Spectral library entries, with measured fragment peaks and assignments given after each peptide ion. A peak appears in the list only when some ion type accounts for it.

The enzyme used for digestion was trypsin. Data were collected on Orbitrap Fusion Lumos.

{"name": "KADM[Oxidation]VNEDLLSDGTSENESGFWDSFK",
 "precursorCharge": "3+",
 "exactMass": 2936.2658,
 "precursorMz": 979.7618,
 "peaks": [[120.080,185,"immonium F"],[129.102,217,"y1-H2O"],[130.086,94,"y1-NH3"],[147.112,218,"y1"],[159.091,140,"immonium W"],[199.071,70,"internal SE-H2O"],[201.124,93,"internal LS"],[203.066,90,"internal SD"],[216.097,56,"internal NE-CO"],[217.082,76,"internal SE"],[244.093,201,"internal NE"],[260.088,91,"internal SDG"],[294.180,203,"y2"],[298.139,60,"b3-NH3"],[331.125,114,"internal SEN"],[334.108,89,"internal ADM[Oxidation]"],[359.120,116,"internal NED"],[362.140,64,"internal DM[Oxidation]V"],[381.213,498,"y3"],[398.203,64,"b4-CH4SO"],[460.189,125,"b8^2+"],[478.225,66,"y4-H2O"],[496.241,504,"y4"],[561.270,128,"b5"],[675.306,92,"b6"],[682.319,621,"y5"],[804.353,120,"b7"],[829.390,188,"y6"],[855.384,193,"b8-CH4SO"],[886.408,544,"y7"],[919.381,999,"b8"],[955.421,67,"y8-H2O"],[968.464,222,"b9-CH4SO"],[973.439,796,"y8"],[1004.466,82,"a9"],[1014.456,73,"b9-H2O"],[1015.432,71,"b9-NH3"],[1032.462,981,"b9"],[1081.554,118,"b10-CH4SO"],[1084.457,122,"y9-H2O"],[1102.478,237,"y9"],[1145.545,227,"b10"],[1198.524,62,"y10-H2O"],[1199.505,73,"y10-NH3"],[1216.529,271,"y10"],[1232.578,95,"b11"],[1345.577,125,"y11"],[1432.606,226,"y12"]]}
Reliability: confident, 99%

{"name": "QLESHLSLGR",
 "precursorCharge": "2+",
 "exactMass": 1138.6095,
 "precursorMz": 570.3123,
 "peaks": [[101.071,32,"a1"],[102.055,56,"immonium E"],[110.071,99,"immonium H"],[158.092,29,"y1-NH3"],[175.119,68,"y1"],[197.104,30,"internal SH-CO"],[214.154,291,"a2"],[215.114,40,"y2-NH3"],[224.139,156,"b2-H2O"],[225.098,51,"internal SH"],[225.123,70,"b2-NH3"],[232.140,110,"y2"],[242.149,106,"b2"],[251.150,21,"internal HL"],[328.198,21,"y3-NH3"],[338.183,23,"internal SHL"],[345.224,111,"y3"],[353.180,84,"b3-H2O"],[371.191,64,"b3"],[432.255,623,"y4"],[440.213,30,"b4-H2O"],[440.734,66,"y8-H2O^2+"],[545.339,620,"y5"],[561.306,893,"parent-H2O^2+"],[577.275,43,"b5-H2O"],[578.256,221,"b5-NH3"],[595.286,19,"b5"],[682.397,555,"y6"],[690.355,19,"b6-H2O"],[691.341,91,"b6-NH3"],[751.422,61,"y7-H2O"],[769.430,798,"y7"],[778.377,56,"b7-NH3"],[880.458,102,"y8-H2O"],[898.472,999,"y8"],[948.477,24,"b9-NH3"],[1011.555,230,"y9"],[1139.613,183,"parent"]]}
Reliability: confident, 99%